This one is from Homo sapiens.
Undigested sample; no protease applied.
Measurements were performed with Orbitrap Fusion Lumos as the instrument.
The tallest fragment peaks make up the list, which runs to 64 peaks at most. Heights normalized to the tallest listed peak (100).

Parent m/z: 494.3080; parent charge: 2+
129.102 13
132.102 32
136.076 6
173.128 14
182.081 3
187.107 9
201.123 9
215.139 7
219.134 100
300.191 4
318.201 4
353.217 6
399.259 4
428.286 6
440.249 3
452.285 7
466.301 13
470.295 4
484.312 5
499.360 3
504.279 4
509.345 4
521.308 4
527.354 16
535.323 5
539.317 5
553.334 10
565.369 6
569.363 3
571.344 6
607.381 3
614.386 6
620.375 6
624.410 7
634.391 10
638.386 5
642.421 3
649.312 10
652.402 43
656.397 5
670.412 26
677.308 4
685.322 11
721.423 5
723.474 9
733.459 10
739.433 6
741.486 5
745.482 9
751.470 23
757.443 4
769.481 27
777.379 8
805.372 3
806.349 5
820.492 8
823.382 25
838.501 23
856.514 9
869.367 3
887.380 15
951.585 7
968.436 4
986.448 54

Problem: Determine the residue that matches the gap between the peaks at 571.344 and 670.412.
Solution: The observed gap, 99.068, agrees with the residue mass of valine (V), 99.068.

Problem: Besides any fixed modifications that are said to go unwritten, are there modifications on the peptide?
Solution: No, none.

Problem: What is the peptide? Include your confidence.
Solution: ELKLSVVSL 0.99

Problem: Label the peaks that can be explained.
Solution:
y1 132.102
int. SV 187.107
y2-18 201.123
a2 215.139
y2 219.134
y3-18 300.191
y3 318.201
b3-18 353.217
y4-18 399.259
int. KLSV 428.286
b4-18 466.301
b4 484.312
b5-18 553.334
b5 571.344
a6 642.421
b6-18 652.402
b6 670.412
a7 741.486
y7 745.482
b7-18 751.470
b7 769.481
b8-18 838.501
b8 856.514

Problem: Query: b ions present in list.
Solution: b4, b5, b6, b7 and b8.

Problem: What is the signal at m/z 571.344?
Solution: The ion at m/z 571.344 is b5, corresponding to the first 5 residues (ELKLS), charge 1+.

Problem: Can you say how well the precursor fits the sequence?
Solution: The computed m/z is 494.3079; the error is therefore +0.3 ppm.